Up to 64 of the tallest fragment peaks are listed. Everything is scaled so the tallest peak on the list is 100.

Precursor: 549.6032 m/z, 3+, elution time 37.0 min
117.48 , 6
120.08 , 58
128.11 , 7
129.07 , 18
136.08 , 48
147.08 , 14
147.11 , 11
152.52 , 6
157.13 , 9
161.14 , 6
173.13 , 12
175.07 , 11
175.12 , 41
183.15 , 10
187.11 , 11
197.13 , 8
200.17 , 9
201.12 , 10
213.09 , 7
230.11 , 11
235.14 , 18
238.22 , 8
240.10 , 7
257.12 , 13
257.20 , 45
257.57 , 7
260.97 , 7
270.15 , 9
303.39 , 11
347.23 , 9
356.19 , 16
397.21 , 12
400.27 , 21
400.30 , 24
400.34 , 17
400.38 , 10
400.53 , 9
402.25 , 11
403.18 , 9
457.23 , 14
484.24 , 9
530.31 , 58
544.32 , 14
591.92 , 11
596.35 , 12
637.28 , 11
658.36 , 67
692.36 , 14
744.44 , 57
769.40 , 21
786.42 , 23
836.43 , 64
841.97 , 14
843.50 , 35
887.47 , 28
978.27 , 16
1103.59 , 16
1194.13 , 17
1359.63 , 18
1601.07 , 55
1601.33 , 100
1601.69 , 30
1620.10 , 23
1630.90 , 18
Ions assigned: 658.36 y5; 530.31 y4; 175.12 y1; 887.47 y7; 786.42 y6; 769.40 y6-NH3; 147.08 a2; 457.23 internal LDVE; 175.07 b2; 402.25 y3; 484.24 b5-H2O; 270.15 b3-H2O; 403.18 b4
Putative peptide: SSLDVEETQQQNLR
Probability: 99%
Also possible: none
Chemical formula: C66H111N21O28
Theoretical neutral mass: 1645.7907 Da
Explained intensity: 24%
Backbone bonds with an ion: 8 of 13
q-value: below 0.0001
Source protein: Bicaudal D-like protein (G4V630)
Species: Schistosoma mansoni
Precursor neutral mass: 1645.788 Da
Likely also present: GAQVSLVVNGR (2+), giving 129.07 b2; 257.12 b3; 356.19 b4; 544.32 y5; 744.44 y7; 843.50 y8

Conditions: Sample source (organism): Schistosoma mansoni. Sample conditions: material: esophageal fragment of adult worm; time: adult, 45 days after mouse infection. The protease here was trypsin. The peptides were measured on Q Exactive HF.